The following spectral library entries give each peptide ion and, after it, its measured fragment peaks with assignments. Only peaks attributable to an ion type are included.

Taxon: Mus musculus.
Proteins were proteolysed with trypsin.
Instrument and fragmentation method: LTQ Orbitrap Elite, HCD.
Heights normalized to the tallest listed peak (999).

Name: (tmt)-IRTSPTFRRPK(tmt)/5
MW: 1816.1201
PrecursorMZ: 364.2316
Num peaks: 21
112.087 111 imm(R-NH3)
120.081 386 imm(F)
230.171 995 tag ion
250.182 184 b2 2+
300.706 128 b3 2+
315.220 72 y3 2+
315.260 111 a1
335.217 88 b4-H2O 2+
343.254 135 b1
344.222 999 b4 2+
376.277 208 y1
377.572 155 y7 3+
384.757 203 y4-NH3 2+
406.583 162 y8 3+
434.266 108 b6-H2O 2+
440.265 120 y9 3+
443.271 135 b6 2+
458.288 489 y5-NH3 2+
473.330 364 y2
508.815 302 y6-NH3 2+
557.342 137 y7-NH3 2+
Match probability: 99%

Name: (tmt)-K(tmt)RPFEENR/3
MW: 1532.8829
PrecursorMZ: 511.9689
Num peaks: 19
102.055 120 imm(E)
112.087 495 imm(R-NH3)
158.093 223 y1-NH3
175.119 999 y1
230.171 776 tag ion
272.137 318 y2-NH3
289.163 754 y2
363.757 124 b2-NH3 2+
418.204 245 y3
485.818 140 b4-NH3 2+
506.294 628 prec-NH3 3+
506.628 802 prec-NH3 3+ 13C
547.249 108 y4
550.338 171 b5-NH3 2+
558.850 141 b5 2+
614.861 164 b6-NH3 2+
623.376 217 b6 2+
774.343 128 y6-NH3
791.370 590 y6
Match probability: 98%

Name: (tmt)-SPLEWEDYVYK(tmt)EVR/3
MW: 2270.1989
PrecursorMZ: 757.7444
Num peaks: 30
102.055 107 imm(E)
136.076 341 imm(Y)
159.092 343 imm(W)
175.119 283 y1
183.149 219 PL-CO internal
211.145 159 PL internal
230.171 999 tag ion
274.189 258 y2
289.208 235 a1
317.203 389 b1
340.187 198 PLE internal
487.313 61 K(tmt)E internal
499.345 76 a3
521.329 60 YK(tmt) internal
527.339 157 b3
593.347 183 y7 2+
628.393 95 a4
650.378 65 YK(tmt)E internal
656.384 385 b4
743.473 53 y4-NH3
842.467 83 b5
923.559 112 y5
978.015 63 y13 2+
1022.620 57 y6
1086.533 173 b7
1185.681 90 y7
1300.721 84 y8
1429.760 73 y9
1615.821 94 y10
1744.896 65 y11
Match probability: 99%